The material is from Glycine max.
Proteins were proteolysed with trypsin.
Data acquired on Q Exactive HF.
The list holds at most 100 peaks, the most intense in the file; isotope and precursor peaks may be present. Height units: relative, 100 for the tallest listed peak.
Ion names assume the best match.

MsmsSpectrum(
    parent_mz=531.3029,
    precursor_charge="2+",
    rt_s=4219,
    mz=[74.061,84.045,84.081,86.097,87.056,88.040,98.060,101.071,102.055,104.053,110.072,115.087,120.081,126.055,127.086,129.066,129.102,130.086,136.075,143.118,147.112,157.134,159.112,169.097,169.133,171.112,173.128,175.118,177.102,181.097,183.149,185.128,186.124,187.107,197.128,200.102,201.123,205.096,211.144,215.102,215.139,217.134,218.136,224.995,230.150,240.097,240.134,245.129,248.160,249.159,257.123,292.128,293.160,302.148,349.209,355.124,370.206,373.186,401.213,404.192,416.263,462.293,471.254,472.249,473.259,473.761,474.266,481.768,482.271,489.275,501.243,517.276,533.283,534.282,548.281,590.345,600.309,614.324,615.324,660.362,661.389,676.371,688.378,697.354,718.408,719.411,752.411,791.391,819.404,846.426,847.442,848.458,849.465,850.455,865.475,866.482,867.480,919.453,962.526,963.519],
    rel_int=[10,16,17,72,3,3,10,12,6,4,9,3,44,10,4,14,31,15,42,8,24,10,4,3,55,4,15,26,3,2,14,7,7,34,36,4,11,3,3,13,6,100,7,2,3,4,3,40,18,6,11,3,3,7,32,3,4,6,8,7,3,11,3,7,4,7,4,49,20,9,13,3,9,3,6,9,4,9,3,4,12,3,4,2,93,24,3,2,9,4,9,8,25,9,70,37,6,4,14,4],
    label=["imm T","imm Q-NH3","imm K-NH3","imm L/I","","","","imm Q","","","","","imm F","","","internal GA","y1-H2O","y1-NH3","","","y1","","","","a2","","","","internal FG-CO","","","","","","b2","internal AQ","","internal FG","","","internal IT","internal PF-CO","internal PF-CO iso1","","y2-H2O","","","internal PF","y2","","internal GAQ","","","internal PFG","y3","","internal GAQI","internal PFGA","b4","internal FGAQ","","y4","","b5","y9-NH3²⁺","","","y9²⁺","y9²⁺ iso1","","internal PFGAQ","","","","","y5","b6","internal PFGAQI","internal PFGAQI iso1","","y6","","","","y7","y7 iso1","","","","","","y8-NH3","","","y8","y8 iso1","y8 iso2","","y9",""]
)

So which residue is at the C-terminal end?
Lysine [K].

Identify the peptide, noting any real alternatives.
VPFGAQITTK
Est. probability: 99%

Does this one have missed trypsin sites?
No.

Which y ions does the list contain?
y1, y2, y3, y4, y5, y6, y7, y8 and y9.

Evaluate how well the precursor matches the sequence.
theoretical_mz=531.3031; error=-0.4 ppm.